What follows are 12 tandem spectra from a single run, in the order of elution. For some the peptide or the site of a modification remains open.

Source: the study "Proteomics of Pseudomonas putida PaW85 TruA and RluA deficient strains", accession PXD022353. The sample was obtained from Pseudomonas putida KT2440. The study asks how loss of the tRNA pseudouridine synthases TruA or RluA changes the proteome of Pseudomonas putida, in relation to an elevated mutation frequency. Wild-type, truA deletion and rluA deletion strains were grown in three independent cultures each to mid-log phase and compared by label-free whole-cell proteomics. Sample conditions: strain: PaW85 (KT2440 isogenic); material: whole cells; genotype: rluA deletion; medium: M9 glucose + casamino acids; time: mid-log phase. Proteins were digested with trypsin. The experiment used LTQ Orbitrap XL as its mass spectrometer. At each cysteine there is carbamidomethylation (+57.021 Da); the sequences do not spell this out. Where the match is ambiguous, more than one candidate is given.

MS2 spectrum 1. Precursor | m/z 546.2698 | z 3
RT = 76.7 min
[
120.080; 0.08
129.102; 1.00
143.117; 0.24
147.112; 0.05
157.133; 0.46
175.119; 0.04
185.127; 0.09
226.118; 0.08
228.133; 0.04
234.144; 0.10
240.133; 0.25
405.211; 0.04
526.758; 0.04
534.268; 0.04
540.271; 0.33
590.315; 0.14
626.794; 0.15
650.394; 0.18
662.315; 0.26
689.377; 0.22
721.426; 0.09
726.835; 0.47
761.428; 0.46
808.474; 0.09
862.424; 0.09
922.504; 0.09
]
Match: AIEAAEAGDYSEVRR (prob. 90%)
Formula: C68H109N21O26
Explained intensity: 37%
Ion assignments: 157.133 [a2+]; 175.119 [y1+]; 185.127 [b2+]; 405.211 [y6++]; 526.758 [y9++]; 540.271 [parent-H2O+++]; 626.794 [y11++]; 662.315 [y12++]; 726.835 [y13++]

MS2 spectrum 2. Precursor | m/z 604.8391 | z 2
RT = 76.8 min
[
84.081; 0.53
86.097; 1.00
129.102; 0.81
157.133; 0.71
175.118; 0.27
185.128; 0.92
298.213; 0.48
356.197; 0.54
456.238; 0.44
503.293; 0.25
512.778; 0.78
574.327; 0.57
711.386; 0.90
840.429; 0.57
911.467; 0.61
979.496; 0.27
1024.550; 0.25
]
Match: ALLAEHASAGLR (prob. 99%)
Formula: C52H89N17O16
Explained intensity: 84%
Ion assignments: 86.097 [Imm-L/I]; 157.133 [a2+]; 175.118 [y1+]; 185.128 [b2+]; 298.213 [b3+]; 356.197 [y7++]; 456.238 [y9++]; 503.293 [y5+]; 512.778 [y10++]; 574.327 [y6+]; 711.386 [y7+]; 840.429 [y8+]; 911.467 [y9+]; 1024.550 [y10+]

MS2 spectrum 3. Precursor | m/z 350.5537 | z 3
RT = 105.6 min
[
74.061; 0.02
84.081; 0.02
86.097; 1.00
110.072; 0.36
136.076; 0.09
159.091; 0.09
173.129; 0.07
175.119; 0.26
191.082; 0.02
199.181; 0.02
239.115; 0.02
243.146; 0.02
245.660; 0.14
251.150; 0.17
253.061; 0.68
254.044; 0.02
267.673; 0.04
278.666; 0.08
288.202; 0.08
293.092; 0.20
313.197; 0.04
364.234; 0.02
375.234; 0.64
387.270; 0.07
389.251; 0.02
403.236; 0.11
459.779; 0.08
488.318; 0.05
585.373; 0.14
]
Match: LLHTPLSIR (prob. 99%)
Formula: C48H84N14O12
Explained intensity: 65%
Ion assignments: 74.061 [Imm-T]; 86.097 [Imm-L/I]; 110.072 [Imm-H]; 175.119 [y1+]; 199.181 [a2+]; 239.115 [internal HT]; 251.150 [internal LH]; 288.202 [y2+]; 364.234 [b3+]; 375.234 [y3+]; 403.236 [y7-H2O++]; 459.779 [y8-H2O++]; 488.318 [y4+]; 585.373 [y5+]

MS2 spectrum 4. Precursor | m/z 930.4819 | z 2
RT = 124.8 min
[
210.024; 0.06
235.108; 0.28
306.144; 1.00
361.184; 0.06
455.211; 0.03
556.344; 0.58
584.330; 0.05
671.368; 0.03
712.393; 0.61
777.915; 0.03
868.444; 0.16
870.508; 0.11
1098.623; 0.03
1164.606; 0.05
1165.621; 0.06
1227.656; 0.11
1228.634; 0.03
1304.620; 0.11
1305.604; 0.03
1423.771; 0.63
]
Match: YAAMPVEEVAKDPQALK (prob. 99%)
Formula: C83H134N20O26S
Explained intensity: 88%
Ion assignments: 235.108 [b2+]; 306.144 [b3+]; 455.211 [internal PVEE]; 556.344 [y5+]; 671.368 [y6+]; 712.393 [y13++]; 777.915 [y14++]; 870.508 [y8+]; 1098.623 [y10+]; 1227.656 [y11+]; 1304.620 [b12+]; 1423.771 [y13+]

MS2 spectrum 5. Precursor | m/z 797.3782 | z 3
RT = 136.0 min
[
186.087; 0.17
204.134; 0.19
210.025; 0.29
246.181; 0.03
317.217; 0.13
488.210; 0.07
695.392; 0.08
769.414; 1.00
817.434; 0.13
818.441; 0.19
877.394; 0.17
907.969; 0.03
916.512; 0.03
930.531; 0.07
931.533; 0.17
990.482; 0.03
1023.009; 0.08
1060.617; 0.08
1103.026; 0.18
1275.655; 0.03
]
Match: GQCTELCGKDHGFMPVVVEVK (prob. 60%); else none of these (prob. 40%)
Ion assignments: 186.087 [b2+]; 246.181 [y2+]; 907.969 [y16++]; 1023.009 [y18++]; 1103.026 [y19++]

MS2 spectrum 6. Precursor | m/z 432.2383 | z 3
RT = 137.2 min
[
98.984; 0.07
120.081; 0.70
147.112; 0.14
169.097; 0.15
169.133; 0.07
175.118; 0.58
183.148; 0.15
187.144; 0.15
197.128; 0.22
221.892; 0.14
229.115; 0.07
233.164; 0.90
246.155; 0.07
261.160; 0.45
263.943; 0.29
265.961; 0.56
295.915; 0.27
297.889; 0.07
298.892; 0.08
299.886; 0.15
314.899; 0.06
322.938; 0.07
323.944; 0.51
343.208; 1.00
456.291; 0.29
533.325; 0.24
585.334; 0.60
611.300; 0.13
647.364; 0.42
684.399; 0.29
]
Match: ADLDPVVEIPAR (prob. 99%)
Formula: C57H95N15O19
Explained intensity: 33%
Ion assignments: 175.118 [y1+]; 246.155 [y2+]; 343.208 [y3+]; 456.291 [y4+]; 585.334 [y5+]; 611.300 [b6+]; 684.399 [y6+]

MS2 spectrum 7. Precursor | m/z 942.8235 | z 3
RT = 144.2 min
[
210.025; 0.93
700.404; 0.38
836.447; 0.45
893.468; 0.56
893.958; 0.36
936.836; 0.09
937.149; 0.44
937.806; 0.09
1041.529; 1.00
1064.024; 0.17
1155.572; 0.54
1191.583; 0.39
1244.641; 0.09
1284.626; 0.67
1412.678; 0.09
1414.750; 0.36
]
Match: TRVEINTTLSEVAKENPEDQGLQVR (prob. 90%)
Formula: C118H200N36O44
Explained intensity: 60%
Ion assignments: 700.404 [y6+]; 836.447 [b15++]; 893.468 [b16++]; 937.149 [parent-NH3+++]; 1041.529 [y9+]; 1064.024 [b19++]; 1155.572 [y10+]; 1244.641 [b11+]; 1414.750 [b13+]

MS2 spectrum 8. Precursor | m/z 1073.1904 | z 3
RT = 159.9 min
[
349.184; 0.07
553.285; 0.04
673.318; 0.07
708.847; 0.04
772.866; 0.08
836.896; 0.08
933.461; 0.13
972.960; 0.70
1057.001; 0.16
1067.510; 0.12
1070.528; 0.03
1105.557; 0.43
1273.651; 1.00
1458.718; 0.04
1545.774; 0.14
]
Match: ALRDGFMAAHFQAQQSGQPAPAVQVFDSSR (prob. 90%)
Formula: C140H213N43O43S
Explained intensity: 100%
Ion assignments: 349.184 [y3+]; 553.285 [y10++]; 673.318 [b12++]; 708.847 [b13++]; 772.866 [b14++]; 836.896 [b15++]; 933.461 [b9+]; 972.960 [b18++]; 1057.001 [b20++]; 1067.510 [parent-NH3+++]; 1070.528 [b10+]; 1105.557 [y10+]; 1273.651 [y12+]; 1458.718 [y14+]; 1545.774 [y15+]

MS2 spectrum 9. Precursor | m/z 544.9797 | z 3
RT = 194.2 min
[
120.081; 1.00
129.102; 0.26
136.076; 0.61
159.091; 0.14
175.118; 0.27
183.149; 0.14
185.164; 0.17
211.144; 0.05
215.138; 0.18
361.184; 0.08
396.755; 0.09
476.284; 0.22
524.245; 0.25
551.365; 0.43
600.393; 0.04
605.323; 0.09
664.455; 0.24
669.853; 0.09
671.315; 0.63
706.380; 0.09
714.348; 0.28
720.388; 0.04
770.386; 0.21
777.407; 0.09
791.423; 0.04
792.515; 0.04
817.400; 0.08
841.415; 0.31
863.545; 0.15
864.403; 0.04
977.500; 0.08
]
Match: LRIPALQAVFYGER (prob. 99%)
Formula: C76H121N21O19
Explained intensity: 70%
Ion assignments: 120.081 [Imm-F]; 136.076 [Imm-Y]; 175.118 [y1+]; 183.149 [internal IP-CO]; 211.144 [internal IP]; 361.184 [y3+]; 396.755 [b7++]; 524.245 [y4+]; 551.365 [b5+]; 664.455 [b6+]; 671.315 [y5+]; 770.386 [y6+]; 792.515 [b7+]; 841.415 [y7+]; 863.545 [b8+]

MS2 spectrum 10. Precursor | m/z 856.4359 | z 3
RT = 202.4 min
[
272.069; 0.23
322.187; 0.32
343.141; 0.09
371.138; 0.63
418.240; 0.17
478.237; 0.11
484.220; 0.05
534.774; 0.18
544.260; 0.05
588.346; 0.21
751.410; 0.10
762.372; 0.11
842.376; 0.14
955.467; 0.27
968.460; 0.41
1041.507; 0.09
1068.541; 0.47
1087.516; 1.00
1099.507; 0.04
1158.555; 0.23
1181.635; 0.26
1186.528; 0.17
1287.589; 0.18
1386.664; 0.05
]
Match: HTGVGFDQLLIVEAPNNPEVDFR (prob. 90%)
Formula: C115H175N31O36
Explained intensity: 61%
Ion assignments: 322.187 [y2+]; 478.237 [b9++]; 534.774 [b10++]; 544.260 [y9++]; 762.372 [y6+]; 842.376 [b8+]; 955.467 [b9+]; 1068.541 [b10+]; 1087.516 [y9+]; 1158.555 [y10+]; 1181.635 [b11+]; 1287.589 [y11+]; 1386.664 [y12+]

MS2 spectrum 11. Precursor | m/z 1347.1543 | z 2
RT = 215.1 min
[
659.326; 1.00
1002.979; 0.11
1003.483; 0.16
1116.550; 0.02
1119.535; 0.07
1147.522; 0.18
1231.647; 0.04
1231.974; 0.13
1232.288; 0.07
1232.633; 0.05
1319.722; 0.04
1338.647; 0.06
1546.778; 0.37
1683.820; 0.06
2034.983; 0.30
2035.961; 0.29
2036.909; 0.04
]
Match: MLSMLFETGHPWLTFKDPCNLR (prob. 60%); else none of these (prob. 40%)
Ion assignments: 659.326 [y5+]; 1119.535 [a10+]; 1147.522 [b10+]; 1338.647 [parent-NH3++]; 1546.778 [y12+]; 1683.820 [y13+]; 2034.983 [b17+]

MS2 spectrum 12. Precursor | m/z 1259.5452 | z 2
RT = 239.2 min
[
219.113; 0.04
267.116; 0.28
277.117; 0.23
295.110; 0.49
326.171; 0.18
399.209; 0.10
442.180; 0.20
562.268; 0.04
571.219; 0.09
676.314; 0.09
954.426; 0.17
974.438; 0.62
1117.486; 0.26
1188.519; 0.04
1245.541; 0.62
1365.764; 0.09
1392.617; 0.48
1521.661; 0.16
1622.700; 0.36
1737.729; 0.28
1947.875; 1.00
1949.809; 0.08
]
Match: YMFEPLDTEFGAYFMNYHSR (prob. 99%)
Formula: C117H156N26O33S2
Explained intensity: 96%
Ion assignments: 267.116 [a2+]; 277.117 [internal FE]; 295.110 [b2+]; 326.171 [internal PLD]; 399.209 [y3+]; 442.180 [b3+]; 562.268 [y4+]; 571.219 [b4+]; 676.314 [y5+]; 954.426 [y7+]; 974.438 [y16++]; 1117.486 [y8+]; 1188.519 [y9+]; 1245.541 [y10+]; 1392.617 [y11+]; 1521.661 [y12+]; 1622.700 [y13+]; 1737.729 [y14+]; 1947.875 [y16+]